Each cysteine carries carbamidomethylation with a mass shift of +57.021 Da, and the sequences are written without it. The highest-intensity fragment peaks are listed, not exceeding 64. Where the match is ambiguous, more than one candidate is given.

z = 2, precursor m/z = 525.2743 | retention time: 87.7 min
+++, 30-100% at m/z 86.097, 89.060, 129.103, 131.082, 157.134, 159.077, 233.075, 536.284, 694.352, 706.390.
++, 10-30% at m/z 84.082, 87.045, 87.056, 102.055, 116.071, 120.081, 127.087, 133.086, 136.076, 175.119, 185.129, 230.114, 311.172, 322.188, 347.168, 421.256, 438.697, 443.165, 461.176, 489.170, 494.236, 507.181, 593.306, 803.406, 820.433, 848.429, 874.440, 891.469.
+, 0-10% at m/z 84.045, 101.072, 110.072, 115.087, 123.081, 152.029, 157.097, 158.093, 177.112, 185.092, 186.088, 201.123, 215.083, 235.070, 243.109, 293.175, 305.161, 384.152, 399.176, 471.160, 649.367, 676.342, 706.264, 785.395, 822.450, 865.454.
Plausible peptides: {"SAANGIDVFR": "confident, 99%"}
Theoretical neutral mass: 1048.5302 Da; Intensity explained: 43%; Bonds covered: 8 of 9; Protein's organism: Candidatus Nitrospira; Order not shown by the fragments: S1-A2
Fragment annotation: 86.097: immonium L/I | 87.056: immonium N | 120.081: immonium F | 131.082: a2 | 158.093: y1-17 | 159.077: b2 | 175.119: y1 | 186.088: int(AN) | 230.114: b3 | 243.109: int(ANG) | 305.161: y2-17 | 322.188: y2 | 384.152: b5-17 | 421.256: y3 | 536.284: y4 | 649.367: y5 | 706.390: y6 | 803.406: y7-17 | 820.433: y7 | 874.440: y8-17 | 891.469: y8

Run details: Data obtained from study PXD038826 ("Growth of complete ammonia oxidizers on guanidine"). organism=Candidatus Nitrospira inopinata. Proteolytic enzyme: trypsin. MS/MS on Q Exactive HF, fragmentation by HCD.